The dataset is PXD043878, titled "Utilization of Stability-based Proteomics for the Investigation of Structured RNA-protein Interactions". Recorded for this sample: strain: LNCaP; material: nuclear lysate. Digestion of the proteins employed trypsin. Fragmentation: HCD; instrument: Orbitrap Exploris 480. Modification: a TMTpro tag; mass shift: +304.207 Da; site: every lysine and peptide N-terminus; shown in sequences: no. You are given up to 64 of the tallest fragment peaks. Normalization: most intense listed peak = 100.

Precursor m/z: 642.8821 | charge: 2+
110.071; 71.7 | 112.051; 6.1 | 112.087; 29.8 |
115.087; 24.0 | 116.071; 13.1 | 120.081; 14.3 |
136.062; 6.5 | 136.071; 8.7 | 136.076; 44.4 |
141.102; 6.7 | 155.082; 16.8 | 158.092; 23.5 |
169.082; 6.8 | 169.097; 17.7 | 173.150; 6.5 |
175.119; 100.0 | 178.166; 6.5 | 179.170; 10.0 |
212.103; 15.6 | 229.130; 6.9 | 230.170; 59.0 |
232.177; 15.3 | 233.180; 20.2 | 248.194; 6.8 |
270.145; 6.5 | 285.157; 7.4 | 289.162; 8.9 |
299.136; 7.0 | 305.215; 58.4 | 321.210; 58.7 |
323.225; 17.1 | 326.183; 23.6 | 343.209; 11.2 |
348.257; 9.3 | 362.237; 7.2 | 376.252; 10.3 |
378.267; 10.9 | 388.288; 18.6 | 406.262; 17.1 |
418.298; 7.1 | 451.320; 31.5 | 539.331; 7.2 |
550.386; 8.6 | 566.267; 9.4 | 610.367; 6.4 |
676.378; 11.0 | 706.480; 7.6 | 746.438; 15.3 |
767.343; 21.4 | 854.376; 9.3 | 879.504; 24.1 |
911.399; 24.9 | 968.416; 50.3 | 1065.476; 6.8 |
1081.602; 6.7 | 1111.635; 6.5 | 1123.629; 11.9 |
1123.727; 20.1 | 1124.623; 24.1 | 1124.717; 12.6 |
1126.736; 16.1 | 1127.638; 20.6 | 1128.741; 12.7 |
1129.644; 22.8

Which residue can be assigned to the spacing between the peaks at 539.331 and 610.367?
Gap 71.036: alanine (A), residue mass 71.037.

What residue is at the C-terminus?
That is arginine (R).

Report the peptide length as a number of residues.
A total of 10 residues.

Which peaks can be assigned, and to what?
[(175.12, "y1 +R"), (343.21, "y3 +PA"), (539.33, "y5 +PV"), (610.37, "y6 +A"), (879.50, "y9 +PAT"), (406.26, "b1 +T"), (746.44, "b5"), (158.09, "y1-NH3"), (229.13, "y2-NH3"), (326.18, "y3-NH3"), (378.27, "a1"), (270.15, "PAT internal"), (112.09, "imm(R-NH3)"), (305.22, "whole tag")]

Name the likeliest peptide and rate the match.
{"TPATAPVPAR": 0.99}

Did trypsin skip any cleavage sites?
It has none.

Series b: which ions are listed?
b1 and b5.

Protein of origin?
DNA repair protein XRCC1 (XRCC1, P18887), residues 281 to 290.